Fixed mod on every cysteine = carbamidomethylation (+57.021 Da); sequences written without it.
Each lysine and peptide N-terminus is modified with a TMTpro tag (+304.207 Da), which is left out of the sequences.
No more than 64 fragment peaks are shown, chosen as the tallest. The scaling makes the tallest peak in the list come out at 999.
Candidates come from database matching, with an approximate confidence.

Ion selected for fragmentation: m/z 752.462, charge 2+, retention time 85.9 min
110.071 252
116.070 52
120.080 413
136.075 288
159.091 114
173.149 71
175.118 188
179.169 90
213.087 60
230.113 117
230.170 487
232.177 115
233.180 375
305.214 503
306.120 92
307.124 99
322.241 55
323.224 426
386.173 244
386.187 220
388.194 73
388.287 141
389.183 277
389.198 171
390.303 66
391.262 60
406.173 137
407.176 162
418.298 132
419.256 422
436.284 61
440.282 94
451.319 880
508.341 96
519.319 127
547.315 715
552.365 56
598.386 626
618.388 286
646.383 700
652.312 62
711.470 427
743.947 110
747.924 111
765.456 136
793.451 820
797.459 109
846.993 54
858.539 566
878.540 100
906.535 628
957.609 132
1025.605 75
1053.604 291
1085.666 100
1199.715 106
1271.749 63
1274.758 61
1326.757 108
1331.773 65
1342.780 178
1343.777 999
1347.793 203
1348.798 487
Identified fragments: 120.080 F immonium; 305.214 cleaved tag; 391.262 a1; 419.256 b1; 451.319 y1; 519.319 a2; 547.315 b2; 598.386 y2; 618.388 a3; 646.383 b3; 711.470 y3; 743.947 parent-NH3 2+; 765.456 a4; 793.451 b4; 858.539 y4; 878.540 a5; 906.535 b5; 957.609 y5; 1025.605 a6; 1053.604 b6; 1085.666 y6
Match: NQVFLFK
Reliability: confident
Modifications: only the fixed ones
Monoisotopic mass: 1502.9106 Da
Explained intensity: 52%
Backbone bonds with an ion: 6 of 6
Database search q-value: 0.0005
Residues the ladder does not order: none

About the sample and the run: The sample was taken from Homo sapiens. Enzyme used for proteolysis: trypsin. Instrument: Orbitrap Exploris 480; fragmentation: HCD.